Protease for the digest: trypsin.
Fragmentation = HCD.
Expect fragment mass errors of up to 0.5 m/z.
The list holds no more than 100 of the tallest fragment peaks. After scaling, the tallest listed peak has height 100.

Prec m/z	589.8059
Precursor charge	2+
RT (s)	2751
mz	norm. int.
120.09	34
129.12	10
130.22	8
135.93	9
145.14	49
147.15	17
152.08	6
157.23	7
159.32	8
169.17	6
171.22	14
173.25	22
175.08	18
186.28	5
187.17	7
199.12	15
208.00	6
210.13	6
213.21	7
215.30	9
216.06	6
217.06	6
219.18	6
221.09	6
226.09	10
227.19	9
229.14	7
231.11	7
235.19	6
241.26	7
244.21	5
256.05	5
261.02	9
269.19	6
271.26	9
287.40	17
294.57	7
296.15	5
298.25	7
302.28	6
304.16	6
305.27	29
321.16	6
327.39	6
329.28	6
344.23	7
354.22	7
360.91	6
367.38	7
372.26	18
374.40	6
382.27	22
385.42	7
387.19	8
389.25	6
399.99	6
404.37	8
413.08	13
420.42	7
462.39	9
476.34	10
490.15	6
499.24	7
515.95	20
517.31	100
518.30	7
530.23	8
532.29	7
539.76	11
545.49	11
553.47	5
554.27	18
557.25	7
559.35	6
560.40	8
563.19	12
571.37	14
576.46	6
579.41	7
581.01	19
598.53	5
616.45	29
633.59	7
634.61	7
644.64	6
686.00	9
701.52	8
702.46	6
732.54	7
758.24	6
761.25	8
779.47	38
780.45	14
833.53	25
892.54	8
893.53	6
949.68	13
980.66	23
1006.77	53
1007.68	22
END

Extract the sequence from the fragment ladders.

With m/z 589.8059 and charge 2+, the precursor has a neutral mass of 1177.597 Da.

The y series is read from the C-terminus and starts from water plus a proton (19.018):
y1 147.15: +128.13 = K/Q
y3 305.27: +158.12 = a mass that would fit A + S, or G + T
y4 420.42: +115.15 = D
y5 517.31: +96.89 = P
y6 616.45: +99.14 = V
y7 779.47: +163.02 = Y
y8 892.54: +113.07 = L/I
y9 949.68: +57.14 = G
y10 1006.77: +57.09 = G
Taking the last y ion from MH+ leaves 171.83 = a mass that would fit A + T, or D + G

The b series is read from the N-terminus and starts from a proton (1.007):
b2 173.25: +172.24 = a mass that would fit A + T, or D + G
b(n) 563.19: +389.94 = residues not identified by this step

That gives (172.24 Da)GGLYVPD(158.12 Da)(K/Q); these steps do not settle the rest. Each L may be isoleucine.

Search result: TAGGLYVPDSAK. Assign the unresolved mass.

TA weighs 172.085, for the gap of 172.24.
SA weighs 158.069, for the gap of 158.12.
Whole peptide: calculated 1177.598 Da, measured 1177.597.

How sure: almost certain
Fragment annotation:
- y1-H2O, 129.12
- immonium Y, 135.93
- a2, 145.14
- y1, 147.15
- b2, 173.25
- b4-H2O, 269.19
- b4 or y3-H2O, 287.40
- y3, 305.27
- a5, 372.26
- b5-H2O, 382.27
- y4, 420.42
- y5, 517.31
- y5 isotope, 518.30
- b6-H2O, 545.49
- b6, 563.19
- precursor-H2O^2, 581.01
- y6, 616.45
- y7, 779.47
- y7 isotope, 780.45
- y8, 892.54
- y8 isotope, 893.53
- y9, 949.68
- y10, 1006.77
- y10 isotope, 1007.68